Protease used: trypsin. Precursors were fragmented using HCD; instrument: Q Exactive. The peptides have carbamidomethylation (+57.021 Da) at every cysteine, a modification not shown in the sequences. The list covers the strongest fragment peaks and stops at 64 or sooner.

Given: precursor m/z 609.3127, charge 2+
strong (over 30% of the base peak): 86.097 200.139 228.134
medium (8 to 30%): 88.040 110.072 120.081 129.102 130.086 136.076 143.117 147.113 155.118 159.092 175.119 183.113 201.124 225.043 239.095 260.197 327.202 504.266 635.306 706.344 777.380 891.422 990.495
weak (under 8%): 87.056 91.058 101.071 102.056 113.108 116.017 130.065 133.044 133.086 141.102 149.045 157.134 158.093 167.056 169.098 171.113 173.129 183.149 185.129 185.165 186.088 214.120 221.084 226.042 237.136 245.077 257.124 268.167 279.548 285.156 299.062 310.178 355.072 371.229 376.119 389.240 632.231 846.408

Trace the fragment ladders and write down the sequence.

A precursor at m/z 609.3127 with charge 2+ means a neutral mass of 1216.611 Da.

y ladder, starting at 19.018 for water plus a proton, read from the C-terminus:
y1 147.113: +128.095 = K
y2 260.197: +113.084 = L/I
y3 389.240: +129.043 = E
y4 504.266: +115.026 = D
y5 635.306: +131.040 = M
y6 706.344: +71.038 = A
y7 777.380: +71.036 = A
y8 891.422: +114.042 = N
y9 990.495: +99.073 = V
From the last y ion to the intact peptide (MH+): 227.12 = a gap that could be A + R, or L/I + N, or Q + V

b series (read from the N-terminus; start 1.007, a proton):
b2 228.134: +227.127 = a gap that could be A + R, or L/I + N, or Q + V
b3 327.202: +99.068 = V

What the steps support is <gap 227.127>VNAAMDELK; they leave the rest open. Any L could be I.

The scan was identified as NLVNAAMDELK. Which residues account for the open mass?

The gap of 227.127 is NL, calculated 227.127.
Peptide mass: 1216.612 Da (calculated).

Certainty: 0.99
Peaks accounted for: 86.097 L/I immonium; 87.056 a1; 88.040 D immonium; 102.056 E immonium; 129.102 y1-H2O; 130.086 y1-NH3; 147.113 y1; 158.093 NA-CO internal; 186.088 NA internal; 200.139 a2; 214.120 VN internal; 228.134 b2; 245.077 DE internal; 257.124 NAA internal; 260.197 y2; 285.156 VNA internal; 310.178 b3-NH3; 327.202 b3; 371.229 y3-H2O; 376.119 MDE internal; 389.240 y3; 504.266 y4; 635.306 y5; 706.344 y6; 777.380 y7; 891.422 y8; 990.495 y9